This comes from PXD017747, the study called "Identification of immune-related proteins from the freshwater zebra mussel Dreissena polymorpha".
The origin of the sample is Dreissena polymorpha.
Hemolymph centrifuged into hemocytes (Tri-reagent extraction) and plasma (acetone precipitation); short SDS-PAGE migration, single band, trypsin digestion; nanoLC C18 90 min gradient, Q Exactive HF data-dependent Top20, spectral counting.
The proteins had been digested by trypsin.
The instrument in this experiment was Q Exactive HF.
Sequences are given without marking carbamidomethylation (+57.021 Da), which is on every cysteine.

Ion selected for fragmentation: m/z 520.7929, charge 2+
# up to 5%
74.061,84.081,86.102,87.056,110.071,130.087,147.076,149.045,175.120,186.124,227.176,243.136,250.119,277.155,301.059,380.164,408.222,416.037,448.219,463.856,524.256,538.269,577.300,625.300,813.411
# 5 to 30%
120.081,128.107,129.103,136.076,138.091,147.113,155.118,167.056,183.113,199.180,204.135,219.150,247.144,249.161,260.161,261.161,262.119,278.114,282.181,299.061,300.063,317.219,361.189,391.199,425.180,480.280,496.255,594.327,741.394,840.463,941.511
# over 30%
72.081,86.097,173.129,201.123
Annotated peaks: immonium V at 72.08, immonium T at 74.06, immonium K-NH3 at 84.08, immonium L/I at 86.10, immonium N at 87.06, immonium F at 120.08, y(1)-H2O at 129.10, y(1)-NH3 at 130.09, immonium Y at 136.08, y(1) at 147.11, a(2) at 173.13, b(2)-H2O at 183.11, y(2)-H2O at 186.12, b(2) at 201.12, y(2) at 204.14, internal VF-CO at 219.15, internal VF at 247.14, internal YL-CO at 249.16, internal NY-CO at 250.12, internal FN at 262.12, internal YL at 277.16, internal NY at 278.11, b(3)-H2O at 282.18, y(3) at 317.22, internal VFN at 361.19, internal NYL at 391.20, internal FNY at 425.18, internal NYLG at 448.22, y(4) at 480.28, internal FNYL at 538.27, y(5)-NH3 at 577.30, y(5) at 594.33, y(6) at 741.39, y(7) at 840.46, y(8) at 941.51
Possible sequences:
1. VTVFNYLGK [99%]
Modifications: none
Elemental formula: C50H77N11O13
Calculated monoisotopic mass: 1039.5702 Da
Error: +1.0 ppm
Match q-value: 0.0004
Order taken from the database: none